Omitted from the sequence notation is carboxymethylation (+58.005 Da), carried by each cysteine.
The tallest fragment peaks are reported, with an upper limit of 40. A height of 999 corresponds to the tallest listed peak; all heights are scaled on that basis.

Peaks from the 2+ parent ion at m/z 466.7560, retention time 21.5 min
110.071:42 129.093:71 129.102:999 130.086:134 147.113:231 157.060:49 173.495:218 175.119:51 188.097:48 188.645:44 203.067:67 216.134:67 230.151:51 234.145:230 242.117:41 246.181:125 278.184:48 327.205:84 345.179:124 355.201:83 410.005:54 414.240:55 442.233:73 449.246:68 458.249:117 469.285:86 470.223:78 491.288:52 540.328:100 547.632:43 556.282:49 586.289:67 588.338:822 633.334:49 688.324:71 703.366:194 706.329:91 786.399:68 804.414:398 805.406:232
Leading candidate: KTDPSGLSK, probability 0.99
Formula: C39H69N11O15; Precursor error: -0.0 ppm; Share of listed intensity explained: 68%; Bond coverage: 7 of 8; From protein: CD166 antigen (ALCAM, Q13740); Organism: Homo sapiens; Observed mass: 931.497 Da
Labelled peaks: y1-H2O (129.102); y6 (588.338); y8 (804.414); y1 (147.113); y2 (234.145); y7 (703.366); y1-NH3 (130.086); b3 (345.179); prec-NH3 2+ (458.249); internal PSGL (355.201); b4 (442.233); b8 (786.399); b6 (586.289); y2-H2O (216.134); a4 (414.240); y5 (491.288); b2 (230.151)

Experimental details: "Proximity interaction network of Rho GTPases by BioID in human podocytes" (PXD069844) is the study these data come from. Organism of origin: Homo sapiens. Recorded for this sample: material: immortalized podocytes, streptavidin pulldown; treatment: BioID bait Rac1; genotype: nucleotide-free mutant. Proteolysis was carried out with trypsin. The data come from Orbitrap Fusion.